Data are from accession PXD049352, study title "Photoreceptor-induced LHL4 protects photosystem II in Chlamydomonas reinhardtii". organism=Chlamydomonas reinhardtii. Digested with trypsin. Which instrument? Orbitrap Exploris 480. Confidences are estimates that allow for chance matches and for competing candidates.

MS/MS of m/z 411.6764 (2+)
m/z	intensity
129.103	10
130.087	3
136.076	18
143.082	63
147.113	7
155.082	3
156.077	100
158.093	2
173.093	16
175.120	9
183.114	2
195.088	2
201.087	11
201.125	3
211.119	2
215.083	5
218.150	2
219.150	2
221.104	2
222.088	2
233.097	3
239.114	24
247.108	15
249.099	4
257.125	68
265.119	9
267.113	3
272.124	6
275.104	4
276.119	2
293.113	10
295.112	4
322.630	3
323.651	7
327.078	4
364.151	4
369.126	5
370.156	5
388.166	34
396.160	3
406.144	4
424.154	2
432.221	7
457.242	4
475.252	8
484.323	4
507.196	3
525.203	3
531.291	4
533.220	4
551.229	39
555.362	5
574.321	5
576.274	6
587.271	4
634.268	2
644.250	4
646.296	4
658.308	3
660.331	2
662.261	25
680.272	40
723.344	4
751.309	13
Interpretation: AAEYMTH
Probability correct: 0.99
Precursor error: +0.6 ppm | Cleavages seen: 6 of 6 | Protein match: Photosystem II CP43 reaction center protein (psbC, P10898) | Protein positions: 380-386 | Stretches of unproven order: none
Fragment ions: imm. Y = 136.076, b2 = 143.082, y1 = 156.077, int. AE-CO = 173.093, int. AE = 201.087, int. MT = 233.097, y2-H2O = 239.114, y2 = 257.125, int. EY-CO = 265.119, y4-H2O^2 = 267.113, b3 = 272.124, int. EY-H2O = 275.104, y4^2 = 276.119, int. EY = 293.113, int. YM = 295.112, int. AEY = 364.151, y3-H2O = 370.156, y3 = 388.166, int. YMT = 396.160, int. EYM-H2O = 406.144, int. EYM = 424.154, int. EYMT = 525.203, y4-H2O = 533.220, y4 = 551.229, y5-H2O = 662.261, y5 = 680.272, y6 = 751.309